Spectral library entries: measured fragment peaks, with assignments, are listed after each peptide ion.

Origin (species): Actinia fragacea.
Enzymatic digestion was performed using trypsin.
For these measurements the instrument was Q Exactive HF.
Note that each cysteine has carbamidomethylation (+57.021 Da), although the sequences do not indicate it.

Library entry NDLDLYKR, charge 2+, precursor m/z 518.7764
102.055 7
110.071 11
116.070 7
120.080 18
129.102 21
130.086 6
133.043 6
136.075 41 imm. Y
143.117 9
147.112 12
158.092 6 y1-NH3
167.055 6
171.112 7
175.118 45 y1
178.085 7
179.048 7
184.071 21
185.055 15
201.122 23 internal-DL-CO
202.081 27 a2
210.331 7
212.066 9 b2-H2O
213.050 7 b2-NH3
223.107 87
228.133 6
229.117 14 internal-DL
230.076 67 b2
231.096 7
243.133 6
249.122 6
251.101 12
298.139 6
299.060 14
300.136 6
303.212 9 y2
321.154 5
326.133 7 b3-NH3
343.159 16 b3
347.696 9 y5++
369.176 6
404.238 20 y6++
405.179 10
441.159 7 b4-NH3
458.185 9 b4
461.751 11 y7++
466.274 33 y3
466.743 5
469.219 8
510.259 10 parent-NH3++
579.357 59 y4
598.262 10
621.332 6
654.378 13
676.375 8 y5-H2O
694.383 100 y5
699.307 14
750.317 5
786.340 65
807.394 6
807.467 55 y6
889.402 5
906.419 7
922.494 19 y7
932.477 14
Certainty: 0.99

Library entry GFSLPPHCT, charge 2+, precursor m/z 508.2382
101.071 9
102.055 25 y1-H2O
110.071 26 imm. H
120.080 68 imm. F
129.102 46
130.086 11
136.075 96
143.117 16
147.112 22
152.056 8
155.081 17
157.096 10
171.112 28
173.091 47
173.128 23
175.118 17
177.101 59 a2
183.112 11
193.096 11
200.138 11
201.086 28
201.122 22
205.096 43 b2
215.138 22
221.091 11
223.107 14
228.133 15
229.117 19
235.107 11
235.117 11
235.143 9
242.149 9
243.133 11
244.164 10
247.109 12
261.154 17
263.101 11
265.117 10
274.117 38 b3-H2O
278.112 52
281.112 9
286.138 19
288.116 7
292.127 23 b3
298.095 10
301.185 13
306.132 8 y5++
329.180 10
372.211 22
374.237 10
387.201 14 b4-H2O
405.211 11 b4
417.153 19 y3
442.263 9
487.321 13
514.205 17 y4
545.300 9
611.257 100 y5
615.377 10
646.363 27
743.415 22
772.426 19
815.494 23
901.464 12
Certainty: 0.99

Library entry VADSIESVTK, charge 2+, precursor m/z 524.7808
101.071 10
102.055 17 imm. E
110.071 42
116.070 9
120.080 19
129.065 7
129.102 45 y1-H2O
130.086 20 y1-NH3
136.075 52
141.065 8
141.101 8
143.117 100 a2
147.112 36 y1
155.081 10
156.076 7
159.076 10 internal-AD-CO
159.112 7
169.096 8
171.112 64 b2
173.091 12
173.128 60 internal-SI-CO
175.118 17
187.071 17 internal-AD
197.128 11
200.102 9
201.122 36 internal-SI
203.065 9 internal-DS
210.028 9
210.040 7
215.138 29 internal-IE-CO
217.081 9 internal-ES
229.117 8
231.096 8
237.122 7
243.133 29 internal-IE
248.159 20 y2
258.144 9 a3
270.143 7
286.138 14 b3
298.138 11
300.154 11
330.164 9 internal-SIE
347.227 10 y3
404.201 8
420.218 13
434.259 26 y4
492.726 7
507.249 41
514.212 10
563.303 33 y5
595.269 7
620.333 49
647.339 7
676.384 13 y6
749.373 28
763.417 28 y7
807.395 9
849.433 11
850.456 8
860.430 9 y8-H2O
862.454 7
878.440 83 y8
931.466 9 y9-H2O
949.479 63 y9
Certainty: 0.99

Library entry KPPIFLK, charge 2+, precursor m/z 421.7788
102.055 8
110.071 17
120.080 79 imm. F
129.102 98 y1-H2O
130.049 7
130.086 36 y1-NH3
136.075 71
143.117 48
147.076 9
147.112 47 y1
165.138 15
171.112 44
173.128 28
175.118 24
183.112 9
183.148 10
187.071 7
201.122 13
204.133 9
208.144 9 b2-H2O
209.128 9 b2-NH3
210.831 15
211.143 20
217.096 11
226.154 21 b2
251.102 9
254.149 16
255.144 23
258.144 7
260.196 9 y2
261.155 7
262.117 18
272.172 23
308.195 11 internal-PPI
309.202 7 y5++
316.164 8
318.176 23
319.670 9
325.222 8
357.729 45 y6++
358.210 21 internal-PIF
363.216 14
385.254 13
404.222 7
407.263 20 y3
455.263 27 internal-PPIF
472.285 100
481.238 20
485.305 10
540.351 13
568.347 20 internal-PPIFL
571.353 31
580.306 13
586.357 14
617.399 74 y5
629.370 8
638.333 29
672.401 80
682.387 7
694.348 9
696.438 12 b6
714.451 100 y6
725.426 13
743.436 38
Certainty: 0.95